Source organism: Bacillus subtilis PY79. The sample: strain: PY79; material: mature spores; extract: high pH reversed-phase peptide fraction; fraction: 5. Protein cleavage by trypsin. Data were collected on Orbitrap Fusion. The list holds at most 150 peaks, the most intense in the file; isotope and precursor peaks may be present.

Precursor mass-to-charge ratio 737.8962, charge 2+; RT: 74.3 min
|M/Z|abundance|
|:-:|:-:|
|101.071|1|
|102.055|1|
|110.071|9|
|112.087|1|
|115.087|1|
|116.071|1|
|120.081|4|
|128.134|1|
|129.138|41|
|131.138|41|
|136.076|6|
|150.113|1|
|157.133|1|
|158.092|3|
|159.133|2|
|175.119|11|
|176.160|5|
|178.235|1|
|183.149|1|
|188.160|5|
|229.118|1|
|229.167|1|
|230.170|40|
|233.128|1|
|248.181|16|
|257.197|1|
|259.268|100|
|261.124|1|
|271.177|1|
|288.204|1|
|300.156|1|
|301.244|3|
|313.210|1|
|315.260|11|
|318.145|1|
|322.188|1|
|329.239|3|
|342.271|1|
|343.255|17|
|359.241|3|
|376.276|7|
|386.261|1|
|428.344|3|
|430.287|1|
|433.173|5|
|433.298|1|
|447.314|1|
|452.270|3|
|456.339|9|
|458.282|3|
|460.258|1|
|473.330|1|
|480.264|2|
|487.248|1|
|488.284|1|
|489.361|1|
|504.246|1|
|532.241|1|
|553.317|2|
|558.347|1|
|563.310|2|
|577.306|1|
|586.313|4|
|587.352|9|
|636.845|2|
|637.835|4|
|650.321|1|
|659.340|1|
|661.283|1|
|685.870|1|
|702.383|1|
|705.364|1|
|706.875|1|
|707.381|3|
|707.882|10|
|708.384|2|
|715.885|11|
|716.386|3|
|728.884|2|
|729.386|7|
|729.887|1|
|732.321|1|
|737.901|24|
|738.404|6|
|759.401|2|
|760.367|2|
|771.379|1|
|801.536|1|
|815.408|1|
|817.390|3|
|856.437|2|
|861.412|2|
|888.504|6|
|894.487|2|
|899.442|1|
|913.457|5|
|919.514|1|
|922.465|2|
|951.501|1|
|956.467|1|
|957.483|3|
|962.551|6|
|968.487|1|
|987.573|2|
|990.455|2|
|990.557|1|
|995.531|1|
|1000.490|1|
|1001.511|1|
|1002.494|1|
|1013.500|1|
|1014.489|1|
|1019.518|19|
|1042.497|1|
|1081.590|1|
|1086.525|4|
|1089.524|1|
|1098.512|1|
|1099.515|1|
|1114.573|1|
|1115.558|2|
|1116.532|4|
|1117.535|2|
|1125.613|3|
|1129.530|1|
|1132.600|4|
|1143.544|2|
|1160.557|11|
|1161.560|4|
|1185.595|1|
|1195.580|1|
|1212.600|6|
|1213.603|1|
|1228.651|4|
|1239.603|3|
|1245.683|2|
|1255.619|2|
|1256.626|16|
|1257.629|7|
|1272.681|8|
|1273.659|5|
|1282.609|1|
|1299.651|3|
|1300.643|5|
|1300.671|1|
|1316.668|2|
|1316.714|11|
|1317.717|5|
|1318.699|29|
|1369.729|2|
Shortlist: no confident match
Observed mass: 1473.778 Da